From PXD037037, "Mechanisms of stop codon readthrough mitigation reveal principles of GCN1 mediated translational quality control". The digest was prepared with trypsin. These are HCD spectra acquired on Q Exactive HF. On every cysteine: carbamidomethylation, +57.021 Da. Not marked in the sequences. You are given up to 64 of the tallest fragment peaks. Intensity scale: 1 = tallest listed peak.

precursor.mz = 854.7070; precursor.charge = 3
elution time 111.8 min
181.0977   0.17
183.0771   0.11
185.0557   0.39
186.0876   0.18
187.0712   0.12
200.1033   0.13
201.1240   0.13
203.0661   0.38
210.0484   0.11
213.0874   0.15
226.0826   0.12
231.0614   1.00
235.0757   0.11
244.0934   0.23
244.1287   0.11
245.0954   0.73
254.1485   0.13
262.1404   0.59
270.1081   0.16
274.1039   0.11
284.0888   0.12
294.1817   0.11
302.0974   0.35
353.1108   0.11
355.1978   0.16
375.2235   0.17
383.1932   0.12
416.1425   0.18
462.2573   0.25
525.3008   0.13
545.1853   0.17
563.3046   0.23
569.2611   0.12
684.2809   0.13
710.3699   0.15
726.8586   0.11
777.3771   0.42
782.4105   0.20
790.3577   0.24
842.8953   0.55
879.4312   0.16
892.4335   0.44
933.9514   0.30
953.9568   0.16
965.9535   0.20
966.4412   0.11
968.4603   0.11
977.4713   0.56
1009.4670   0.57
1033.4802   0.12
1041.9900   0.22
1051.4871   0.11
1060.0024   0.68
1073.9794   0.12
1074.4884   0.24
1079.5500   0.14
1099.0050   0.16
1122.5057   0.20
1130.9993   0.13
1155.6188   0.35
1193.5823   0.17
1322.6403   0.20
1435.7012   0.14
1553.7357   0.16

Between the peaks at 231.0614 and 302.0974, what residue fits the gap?
Taking the difference yields 71.0360, in agreement with alanine (A), residue mass 71.0371.

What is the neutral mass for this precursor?
A neutral mass of 2561.099 Da follows from (m/z − 1.00728) × 3.

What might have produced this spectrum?
DDANESM(ox)VMTEEDRNVFTSIDK (confidence 99%)

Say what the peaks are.
y_2 = 262.14, y_3 = 375.22, y_4 = 462.26, y_5 = 563.30, y_6 = 710.37, y_12++ = 726.86, y_13 = 1553.74, y_13++ = 777.38, y_14++ = 842.90, y_15++ = 892.43, y_16++ = 965.95, y_17++ = 1009.47, y_18++ = 1073.98, y_19++ = 1131.00, b_2 = 231.06, b_3 = 302.10, b_4 = 416.14, b_5 = 545.19, y_2-H2O = 244.13, y_16-CH4SO++ = 933.95, y_17-CH4SO++ = 977.47, y_18-CH4SO++ = 1041.99, y_19-CH4SO++ = 1099.01, y_19-NH3++ = 1122.51, b_3-H2O = 284.09, a_2 = 203.07, a_3 = 274.10, internal AN = 186.09, internal DA = 187.07, internal SI = 201.12, internal NE-H2O = 226.08, internal SM(ox) = 235.08, internal NE = 244.09, y_18++ isotope = 1074.49

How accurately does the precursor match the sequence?
That is an error of +3.7 ppm, since the calculated m/z is 854.7039.

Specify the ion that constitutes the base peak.
mz=231.0614; ion=b_2; description=the first 2 residues (DD), charge 1+